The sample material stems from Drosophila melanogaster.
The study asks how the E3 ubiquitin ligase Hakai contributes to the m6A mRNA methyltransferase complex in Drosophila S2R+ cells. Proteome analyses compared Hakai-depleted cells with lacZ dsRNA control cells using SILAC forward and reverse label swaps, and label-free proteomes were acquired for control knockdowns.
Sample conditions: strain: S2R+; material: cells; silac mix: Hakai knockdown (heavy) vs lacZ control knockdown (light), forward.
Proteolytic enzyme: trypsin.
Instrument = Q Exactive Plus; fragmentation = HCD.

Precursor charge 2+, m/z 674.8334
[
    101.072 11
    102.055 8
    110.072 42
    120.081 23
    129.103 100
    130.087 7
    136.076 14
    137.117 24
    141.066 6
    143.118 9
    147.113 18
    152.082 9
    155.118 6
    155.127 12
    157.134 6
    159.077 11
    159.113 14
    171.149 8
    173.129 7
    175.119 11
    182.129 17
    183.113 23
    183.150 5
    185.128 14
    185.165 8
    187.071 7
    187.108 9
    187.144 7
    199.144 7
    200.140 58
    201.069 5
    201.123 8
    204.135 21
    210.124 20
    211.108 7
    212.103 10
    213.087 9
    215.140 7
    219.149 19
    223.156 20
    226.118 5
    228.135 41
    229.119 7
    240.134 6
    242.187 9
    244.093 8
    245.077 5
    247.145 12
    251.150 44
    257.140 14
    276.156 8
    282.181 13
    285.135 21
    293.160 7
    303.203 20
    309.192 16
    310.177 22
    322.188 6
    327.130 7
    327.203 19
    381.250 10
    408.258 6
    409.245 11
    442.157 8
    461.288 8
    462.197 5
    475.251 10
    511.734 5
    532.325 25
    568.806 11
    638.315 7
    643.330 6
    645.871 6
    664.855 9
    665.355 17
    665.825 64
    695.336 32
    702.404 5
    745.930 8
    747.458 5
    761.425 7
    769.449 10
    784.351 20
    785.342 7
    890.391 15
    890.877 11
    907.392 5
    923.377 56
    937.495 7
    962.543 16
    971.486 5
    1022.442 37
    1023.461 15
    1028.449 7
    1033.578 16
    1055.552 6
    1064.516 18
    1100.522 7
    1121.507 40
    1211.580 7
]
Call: QVVVC(+125.05)GYGDVGK (confidence 0.99)
Monoisotopic mass: 1347.6493 Da
Error: +2.2 ppm
Backbone bonds with an ion: 9 of 11
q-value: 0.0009
Protein match: Adenosylhomocysteinase-like 1 (AhcyL1, Q9VZX9)
Location: 304-315
Fragment matches: {"a1": 101.072, "y1-H2O": 129.103, "y1-NH3": 130.087, "Y immonium": 136.076, "y1": 147.113, "y2-NH3": 187.108, "a2": 200.140, "y2": 204.135, "b2-H2O": 210.124, "b2-NH3": 211.108, "b2": 228.135, "y3": 303.203, "b3-H2O": 309.192, "b3-NH3": 310.177, "b3": 327.203, "b4-H2O": 408.258, "b4-NH3": 409.245, "y8++": 462.197, "y5": 475.251, "y9++": 511.734, "y6": 638.315, "p-H2O++": 665.825, "y7": 695.336, "b9-H2O": 1028.449}